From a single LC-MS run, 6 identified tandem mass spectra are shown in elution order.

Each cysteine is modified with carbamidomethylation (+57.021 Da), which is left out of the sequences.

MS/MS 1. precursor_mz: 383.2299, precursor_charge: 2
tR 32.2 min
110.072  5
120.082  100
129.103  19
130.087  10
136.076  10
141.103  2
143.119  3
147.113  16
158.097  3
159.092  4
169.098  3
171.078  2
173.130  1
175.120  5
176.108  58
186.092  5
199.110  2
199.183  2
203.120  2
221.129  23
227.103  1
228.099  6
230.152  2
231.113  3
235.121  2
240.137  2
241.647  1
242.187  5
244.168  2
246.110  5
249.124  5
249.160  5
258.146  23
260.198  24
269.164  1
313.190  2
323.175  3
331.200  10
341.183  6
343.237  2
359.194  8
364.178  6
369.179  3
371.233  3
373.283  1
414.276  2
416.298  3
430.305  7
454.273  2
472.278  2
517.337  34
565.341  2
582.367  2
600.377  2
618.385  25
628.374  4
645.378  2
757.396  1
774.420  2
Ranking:
1) FTSGIIK (99%)
Intensity explained: 64%
Protein: Abnormal spindle-like microcephaly-associated protein (ASPM, Q8IZT6)
Residues whose order the peaks leave open: none
Assigned peaks: imm F at 120.082 | y1-H2O at 129.103 | y1-NH3 at 130.087 | y1 at 147.113 | a2 at 221.129 | int(TSG-H2O) at 228.099 | b2-H2O at 231.113 | int(SGI-H2O) at 240.137 | y2-H2O at 242.187 | int(TSG) at 246.110 | b2 at 249.124 | int(SGI) at 258.146 | y2 at 260.198 | int(TSGI) at 359.194 | int(SGII) at 371.233 | y3 at 373.283 | y4 at 430.305 | y5 at 517.337 | y6-H2O at 600.377 | y6 at 618.385

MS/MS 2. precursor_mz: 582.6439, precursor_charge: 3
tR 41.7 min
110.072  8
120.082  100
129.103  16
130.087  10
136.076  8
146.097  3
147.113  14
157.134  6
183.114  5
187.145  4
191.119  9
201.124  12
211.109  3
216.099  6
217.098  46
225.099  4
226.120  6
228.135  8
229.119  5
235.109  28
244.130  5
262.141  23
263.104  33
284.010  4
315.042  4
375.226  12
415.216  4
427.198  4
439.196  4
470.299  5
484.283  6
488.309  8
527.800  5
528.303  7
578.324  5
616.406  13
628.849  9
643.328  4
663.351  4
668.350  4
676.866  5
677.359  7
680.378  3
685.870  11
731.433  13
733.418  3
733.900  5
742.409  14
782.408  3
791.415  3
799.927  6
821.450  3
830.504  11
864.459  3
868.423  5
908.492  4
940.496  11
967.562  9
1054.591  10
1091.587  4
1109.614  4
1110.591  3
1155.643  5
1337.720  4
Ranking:
1) FDLNTTSHVDKLLDK (99%)
Intensity explained: 73%
Protein: Serine/threonine-protein phosphatase 6 regulatory subunit 2 (PPP6R2, O75170)
Residues whose order the peaks leave open: none
Assigned peaks: imm H at 110.072 | imm F at 120.082 | y1-H2O at 129.103 | y1-NH3 at 130.087 | y1 at 147.113 | int(DL-CO) at 201.124 | int(NT) at 216.099 | int(SH) at 225.099 | int(LN) at 228.135 | int(DL) at 229.119 | a2 at 235.109 | y2-H2O at 244.130 | y2 at 262.141 | b2 at 263.104 | y3 at 375.226 | int(TTSH) at 427.198 | int(SHVD) at 439.196 | y4-H2O at 470.299 | y8²⁺ at 484.283 | y4 at 488.309 | y9²⁺ at 527.800 | y9²⁺ iso1 at 528.303 | y10²⁺ at 578.324 | y5 at 616.406 | y11²⁺ at 628.849 | y12-H2O²⁺ at 676.866 | y12-NH3²⁺ at 677.359 | y12²⁺ at 685.870 | y6 at 731.433 | y13-NH3²⁺ at 733.900 | y13²⁺ at 742.409 | y14-NH3²⁺ at 791.415 | y14²⁺ at 799.927 | y7 at 830.504 | y8 at 967.562 | y9 at 1054.591 | y10 at 1155.643

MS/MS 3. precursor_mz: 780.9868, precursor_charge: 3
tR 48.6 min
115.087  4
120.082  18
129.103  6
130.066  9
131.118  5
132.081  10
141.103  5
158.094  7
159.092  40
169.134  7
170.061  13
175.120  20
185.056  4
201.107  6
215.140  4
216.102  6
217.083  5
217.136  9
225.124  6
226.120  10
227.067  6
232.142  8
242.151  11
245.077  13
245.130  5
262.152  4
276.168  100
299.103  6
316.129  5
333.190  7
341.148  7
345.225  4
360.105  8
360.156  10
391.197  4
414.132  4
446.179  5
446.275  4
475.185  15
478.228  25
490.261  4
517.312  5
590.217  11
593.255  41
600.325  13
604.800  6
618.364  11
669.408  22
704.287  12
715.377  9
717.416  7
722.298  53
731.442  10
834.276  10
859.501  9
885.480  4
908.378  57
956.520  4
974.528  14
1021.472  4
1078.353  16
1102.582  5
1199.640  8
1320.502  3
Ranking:
1) IQPFDDDEDEDIWEDSDTR at M+1 (90%)
Intensity explained: 62%
Protein: Serine/threonine-protein phosphatase 6 regulatory subunit 2 (PPP6R2, O75170)
Residues whose order the peaks leave open: I1-Q2, P3-D11
Assigned peaks: imm F at 120.082 | y1-NH3 at 158.094 | imm W at 159.092 | y1 at 175.120 | int(DT) at 217.083 | int(PF-CO) at 217.136 | b2-NH3 at 225.124 | int(QP) at 226.120 | int(DE-H2O) at 227.067 | b2 at 242.151 | int(DE) at 245.077 | int(PF) at 245.130 | y2 at 276.168 | int(WE) at 316.129 | int(DDE) at 360.105 | int(PFD) at 360.156 | y3 at 391.197 | y7-NH3²⁺ at 446.179 | int(PFDD) at 475.185 | y4 at 478.228 | y5 at 593.255 | y6-H2O at 704.287 | y6 at 722.298 | y7 at 908.378 | y8 at 1021.472

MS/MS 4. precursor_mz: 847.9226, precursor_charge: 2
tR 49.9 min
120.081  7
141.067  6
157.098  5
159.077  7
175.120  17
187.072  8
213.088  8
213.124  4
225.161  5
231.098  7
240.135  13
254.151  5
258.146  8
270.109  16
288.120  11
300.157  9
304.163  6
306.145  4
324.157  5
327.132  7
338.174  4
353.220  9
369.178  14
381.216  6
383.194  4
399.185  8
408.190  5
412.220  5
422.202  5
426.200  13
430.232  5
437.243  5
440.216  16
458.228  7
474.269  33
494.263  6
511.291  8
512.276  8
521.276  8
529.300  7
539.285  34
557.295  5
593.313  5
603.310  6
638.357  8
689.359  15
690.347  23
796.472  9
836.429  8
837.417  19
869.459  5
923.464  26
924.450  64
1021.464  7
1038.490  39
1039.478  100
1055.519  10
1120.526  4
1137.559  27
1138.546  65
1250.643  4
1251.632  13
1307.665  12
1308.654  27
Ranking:
1) VGTEGLVDSFSQ[+0.9840]GLER (90%)
Intensity explained: 66%
Protein: Serine/threonine-protein phosphatase 6 regulatory subunit 2 (PPP6R2, O75170)
Residues whose order the peaks leave open: V1-G2, G13-L14
Assigned peaks: imm F at 120.081 | int(GT-H2O) at 141.067 | b2 at 157.098 | int(GT) at 159.077 | y1 at 175.120 | int(EG) at 187.072 | int(TE-H2O) at 213.088 | int(TE) at 231.098 | b3-H2O at 240.135 | b3 at 258.146 | int(GTE-H2O) at 270.109 | int(GTE) at 288.120 | int(EGL) at 300.157 | y2 at 304.163 | b4-H2O at 369.178 | b5-H2O at 426.200 | y4 at 474.269 | a6 at 529.300 | b6-H2O at 539.285 | b6 at 557.295 | y5 at 603.310 | b7-H2O at 638.357 | y6 at 690.347 | y7 at 837.417 | y8 at 924.450 | y9-H2O at 1021.464 | y9 at 1039.478 | y10-H2O at 1120.526 | y10 at 1138.546 | y11 at 1251.632 | y12 at 1308.654

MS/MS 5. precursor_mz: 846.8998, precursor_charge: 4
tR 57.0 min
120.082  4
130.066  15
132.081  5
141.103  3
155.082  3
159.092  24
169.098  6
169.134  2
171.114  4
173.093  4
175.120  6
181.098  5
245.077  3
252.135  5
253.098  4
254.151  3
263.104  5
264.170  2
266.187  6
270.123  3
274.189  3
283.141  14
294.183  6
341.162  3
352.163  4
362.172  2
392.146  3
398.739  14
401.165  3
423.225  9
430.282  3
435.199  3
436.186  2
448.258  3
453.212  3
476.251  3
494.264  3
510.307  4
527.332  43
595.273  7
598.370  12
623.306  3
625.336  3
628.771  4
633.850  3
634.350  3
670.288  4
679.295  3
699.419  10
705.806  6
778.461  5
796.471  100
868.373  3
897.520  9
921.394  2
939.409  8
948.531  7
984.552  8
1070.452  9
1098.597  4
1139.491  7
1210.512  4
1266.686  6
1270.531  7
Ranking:
1) EAPPVEGDSEGAMWTAVFDEPANSTPTAPGVVR (90%)
Intensity explained: 76%
Protein: Serine/threonine-protein phosphatase 6 regulatory subunit 2 (PPP6R2, O75170)
Residues whose order the peaks leave open: E1-V5, G7-A12, W14-E20, P21-A22, G30-V31
Assigned peaks: imm F at 120.082 | int(AP-CO) at 141.103 | int(PG) at 155.082 | imm W at 159.092 | int(AP) at 169.098 | int(AV) at 171.114 | a2 at 173.093 | y1 at 175.120 | int(DE) at 245.077 | int(PGV) at 254.151 | int(FD) at 263.104 | y5²⁺ at 264.170 | y2 at 274.189 | int(PAN) at 283.141 | int(PPV) at 294.183 | int(VFD) at 362.172 | int(FDE) at 392.146 | y8²⁺ at 398.739 | int(PPVE) at 423.225 | y4 at 430.282 | b5-H2O at 476.251 | b5 at 494.264 | y5-NH3 at 510.307 | y5 at 527.332 | int(PPVEGD) at 595.273 | y6 at 598.370 | b6 at 623.306 | y13-NH3²⁺ at 625.336 | y13²⁺ at 633.850 | y13²⁺ iso1 at 634.350 | y7 at 699.419 | y8-H2O at 778.461 | y8 at 796.471 | y9 at 897.520 | y10 at 984.552 | y11 at 1098.597 | b12 at 1139.491 | y13 at 1266.686 | b13 at 1270.531

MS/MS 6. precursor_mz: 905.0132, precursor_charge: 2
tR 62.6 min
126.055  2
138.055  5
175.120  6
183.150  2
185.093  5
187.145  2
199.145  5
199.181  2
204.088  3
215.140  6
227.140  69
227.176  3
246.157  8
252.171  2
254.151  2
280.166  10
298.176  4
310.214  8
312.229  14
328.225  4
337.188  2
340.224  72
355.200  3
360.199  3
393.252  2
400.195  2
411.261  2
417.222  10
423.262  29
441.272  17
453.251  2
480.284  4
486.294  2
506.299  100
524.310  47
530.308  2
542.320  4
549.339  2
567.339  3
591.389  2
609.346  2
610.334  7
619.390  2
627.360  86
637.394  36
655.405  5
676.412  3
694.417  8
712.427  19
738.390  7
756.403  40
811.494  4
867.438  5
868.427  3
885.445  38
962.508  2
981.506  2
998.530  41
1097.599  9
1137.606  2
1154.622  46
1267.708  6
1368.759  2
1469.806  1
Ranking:
1) [+42.0106]-AILTTIGVLEEPLGNAR (99%)
Intensity explained: 80%
Protein: Serine/threonine-protein phosphatase 6 regulatory subunit 2 (PPP6R2, O75170)
Residues whose order the peaks leave open: A1-I2
Assigned peaks: y1 at 175.120 | int(LT-CO) at 187.145 | a2 at 199.145 | int(IL-CO) at 199.181 | int(LT) at 215.140 | b2 at 227.140 | int(IL) at 227.176 | y2 at 246.157 | int(ILT-H2O) at 310.214 | a3 at 312.229 | int(ILT) at 328.225 | b3 at 340.224 | y3 at 360.199 | y4-NH3 at 400.195 | y4 at 417.222 | b4-H2O at 423.262 | b4 at 441.272 | int(PLGNA) at 453.251 | b5-H2O at 524.310 | y5 at 530.308 | b5 at 542.320 | y6-NH3 at 610.334 | y6 at 627.360 | b6-H2O at 637.394 | b6 at 655.405 | b7-H2O at 694.417 | b7 at 712.427 | y7-H2O at 738.390 | y7 at 756.403 | b8 at 811.494 | y8-H2O at 867.438 | y8-NH3 at 868.427 | y8 at 885.445 | y9-NH3 at 981.506 | y9 at 998.530 | y10 at 1097.599 | y11 at 1154.622 | y12 at 1267.708 | y13 at 1368.759 | y14 at 1469.806

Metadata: The sample was obtained from Homo sapiens. The peptides come from proteins digested with trypsin. Fragmentation method: HCD.